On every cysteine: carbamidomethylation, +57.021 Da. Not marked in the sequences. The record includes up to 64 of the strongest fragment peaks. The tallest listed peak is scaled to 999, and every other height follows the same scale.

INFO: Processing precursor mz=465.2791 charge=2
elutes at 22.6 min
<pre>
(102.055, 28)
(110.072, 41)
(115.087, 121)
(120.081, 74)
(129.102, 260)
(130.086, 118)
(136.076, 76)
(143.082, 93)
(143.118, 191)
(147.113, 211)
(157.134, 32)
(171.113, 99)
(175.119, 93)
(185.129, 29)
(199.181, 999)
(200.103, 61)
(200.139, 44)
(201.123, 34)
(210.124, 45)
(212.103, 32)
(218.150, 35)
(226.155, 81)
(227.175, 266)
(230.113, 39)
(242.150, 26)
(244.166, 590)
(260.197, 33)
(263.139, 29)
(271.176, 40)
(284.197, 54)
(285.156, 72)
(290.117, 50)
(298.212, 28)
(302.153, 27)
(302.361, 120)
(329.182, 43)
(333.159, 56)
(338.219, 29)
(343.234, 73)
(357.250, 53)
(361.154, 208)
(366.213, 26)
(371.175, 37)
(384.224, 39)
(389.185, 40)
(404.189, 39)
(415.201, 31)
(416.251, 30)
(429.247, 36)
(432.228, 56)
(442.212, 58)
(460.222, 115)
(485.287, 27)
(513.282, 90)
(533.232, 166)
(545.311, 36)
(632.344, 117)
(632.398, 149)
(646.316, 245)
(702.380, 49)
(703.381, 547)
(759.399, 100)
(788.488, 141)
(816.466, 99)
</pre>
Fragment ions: 147.11 = y1, 244.17 = y2, 343.23 = y3, 545.31 = y5, 632.34 = y6, 703.38 = y7, 816.47 = y8, 227.18 = b2, 298.21 = b3, 129.10 = y1-H2O, 130.09 = y1-NH3, 226.16 = y2-H2O, 199.18 = a2, 157.13 = int IA-CO, 185.13 = int IA, 212.10 = int ASA-H2O, 230.11 = int ASA, 290.12 = int SAM, 302.15 = int AMV, 361.15 = int ASAM, 389.19 = int SAMV
Putative peptide: IIASAMVPK
Estimated confidence: very high, 99%
Chemical formula: C42H76N10O11S; Monoisotopic mass: 928.5416 Da; Share of listed intensity explained: 56%; Backbone bonds with an ion: 7 of 8

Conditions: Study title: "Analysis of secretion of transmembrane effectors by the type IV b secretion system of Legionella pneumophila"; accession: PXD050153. In terms of species, the sample is from Legionella pneumophila. The sample was digested using trypsin. Note that the data were acquired on Q Exactive with HCD fragmentation.